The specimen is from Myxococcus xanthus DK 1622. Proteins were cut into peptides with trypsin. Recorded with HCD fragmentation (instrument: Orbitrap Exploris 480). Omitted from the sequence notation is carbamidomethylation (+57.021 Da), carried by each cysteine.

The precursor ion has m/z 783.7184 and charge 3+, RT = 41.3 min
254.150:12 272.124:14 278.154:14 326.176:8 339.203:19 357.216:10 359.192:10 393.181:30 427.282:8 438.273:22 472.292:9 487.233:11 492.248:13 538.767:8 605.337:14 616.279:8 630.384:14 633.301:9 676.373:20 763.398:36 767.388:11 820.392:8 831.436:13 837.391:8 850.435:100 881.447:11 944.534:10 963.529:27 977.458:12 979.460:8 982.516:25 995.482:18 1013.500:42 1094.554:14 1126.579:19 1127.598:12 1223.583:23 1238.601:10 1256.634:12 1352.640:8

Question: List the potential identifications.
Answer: AATFNQGFGTVEYLSSALVDMK
Certainty: 99%

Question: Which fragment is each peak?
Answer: y2 278.154, y3 393.181, y4 492.248, y5 605.337, y6 676.373, y7 763.398, y8 850.435, y9 963.529, y10 1126.579, b6 633.301, b8 837.391, b12 1223.583, y11-NH3 1238.601, b5-H2O 487.233, b6-NH3 616.279, b10-H2O 977.458, int. LSSA 359.192